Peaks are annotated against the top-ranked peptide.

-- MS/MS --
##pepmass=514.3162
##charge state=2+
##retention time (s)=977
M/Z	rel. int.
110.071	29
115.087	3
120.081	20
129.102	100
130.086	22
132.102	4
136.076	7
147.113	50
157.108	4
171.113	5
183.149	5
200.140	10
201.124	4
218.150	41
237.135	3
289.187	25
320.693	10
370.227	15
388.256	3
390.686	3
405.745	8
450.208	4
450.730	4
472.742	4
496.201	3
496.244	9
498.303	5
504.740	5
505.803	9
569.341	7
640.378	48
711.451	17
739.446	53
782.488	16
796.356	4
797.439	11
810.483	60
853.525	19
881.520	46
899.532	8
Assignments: 129.102 -> y1-H2O, 810.483 -> b8, 739.446 -> b7, 147.113 -> y1, 640.378 -> b6, 881.520 -> b9, 218.150 -> y2, 289.187 -> y3, 130.086 -> y1-NH3, 853.525 -> a9, 711.451 -> a7, 782.488 -> a8, 370.227 -> b7^2, 320.693 -> b6^2, 200.140 -> y2-H2O, 505.803 -> precursor-NH3^2, 405.745 -> b8^2, 569.341 -> b5, 498.303 -> b4, 171.113 -> int. AV, 201.124 -> y2-NH3, 388.256 -> y4
Assignment: RVLEAAVAAK (secure)
PTMs: none
Molecular formula: C45H82N14O13
Mass error: -0.7 ppm
Matched intensity: 81%
Protein: Translation initiation factor eIF2B subunit alpha (EIF2B1, Q14232)
Location: 136-145
Protein's organism: Homo sapiens
Order taken from the database: R1-E4

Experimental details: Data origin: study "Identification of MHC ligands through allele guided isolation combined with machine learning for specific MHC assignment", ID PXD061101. The sample is from Homo sapiens. Digestion enzyme: none used. Fragmentation: HCD; instrument: Q Exactive.